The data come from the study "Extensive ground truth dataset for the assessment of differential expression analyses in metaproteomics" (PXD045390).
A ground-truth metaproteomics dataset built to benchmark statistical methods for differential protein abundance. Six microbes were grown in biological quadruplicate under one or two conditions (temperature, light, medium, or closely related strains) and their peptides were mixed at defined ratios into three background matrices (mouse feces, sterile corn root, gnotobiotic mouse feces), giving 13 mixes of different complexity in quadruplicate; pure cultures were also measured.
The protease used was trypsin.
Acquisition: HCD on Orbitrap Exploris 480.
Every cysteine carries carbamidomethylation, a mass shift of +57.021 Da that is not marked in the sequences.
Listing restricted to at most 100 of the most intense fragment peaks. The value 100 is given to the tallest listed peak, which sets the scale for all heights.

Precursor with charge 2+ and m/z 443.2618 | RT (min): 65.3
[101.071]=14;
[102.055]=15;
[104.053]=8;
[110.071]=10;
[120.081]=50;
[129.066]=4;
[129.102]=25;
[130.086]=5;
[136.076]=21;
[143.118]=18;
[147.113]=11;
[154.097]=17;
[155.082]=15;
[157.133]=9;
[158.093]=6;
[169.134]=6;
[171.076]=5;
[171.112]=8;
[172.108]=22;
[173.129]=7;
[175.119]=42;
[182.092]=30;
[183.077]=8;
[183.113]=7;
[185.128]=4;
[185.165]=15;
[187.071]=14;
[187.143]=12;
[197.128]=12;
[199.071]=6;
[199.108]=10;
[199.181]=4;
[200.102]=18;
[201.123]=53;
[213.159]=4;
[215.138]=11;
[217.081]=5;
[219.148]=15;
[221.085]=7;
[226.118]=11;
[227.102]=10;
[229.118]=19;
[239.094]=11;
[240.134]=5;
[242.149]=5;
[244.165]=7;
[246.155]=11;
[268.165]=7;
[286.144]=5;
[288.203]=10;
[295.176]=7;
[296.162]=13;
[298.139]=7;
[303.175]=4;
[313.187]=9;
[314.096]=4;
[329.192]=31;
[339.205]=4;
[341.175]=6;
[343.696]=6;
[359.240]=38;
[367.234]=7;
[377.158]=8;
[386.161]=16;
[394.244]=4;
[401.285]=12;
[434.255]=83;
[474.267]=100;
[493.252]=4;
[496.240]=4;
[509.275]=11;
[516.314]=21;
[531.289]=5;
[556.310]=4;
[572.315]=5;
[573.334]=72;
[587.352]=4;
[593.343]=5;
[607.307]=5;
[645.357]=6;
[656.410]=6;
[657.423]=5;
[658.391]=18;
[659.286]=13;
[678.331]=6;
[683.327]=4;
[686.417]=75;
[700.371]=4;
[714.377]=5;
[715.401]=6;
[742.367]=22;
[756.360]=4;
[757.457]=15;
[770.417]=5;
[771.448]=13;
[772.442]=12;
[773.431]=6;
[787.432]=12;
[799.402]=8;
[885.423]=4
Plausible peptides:
1) QALVDLAR (99%)
Molecular formula: C38H68N12O12; Calculated mass: 884.5080 Da; Mass error: +1.2 ppm; Share of listed intensity explained: 49%; Bond coverage: 7 of 7; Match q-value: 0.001; Observed mass: 884.509 Da; Stretches of unproven order: none
Annotated peaks: 175.119 = y1 +R; 246.155 = y2 +A; 359.240 = y3 +L; 474.267 = y4 +D; 573.334 = y5 +V; 686.417 = y6 +L; 757.457 = y7 +A; 200.102 = b2 +QA; 313.187 = b3 +L; 158.093 = y1-NH3; 556.310 = y5-NH3; 182.092 = b2-H2O; 183.077 = b2-NH3; 295.176 = b3-H2O; 296.162 = b3-NH3; 394.244 = b4-H2O; 509.275 = b5-H2O; 101.071 = a1; 172.108 = a2; 434.255 = parent-H2O²⁺; 157.133 = int AL-CO; 185.128 = int AL; 185.165 = int LV-CO; 201.123 = int DL-CO; 213.159 = int LV; 229.118 = int DL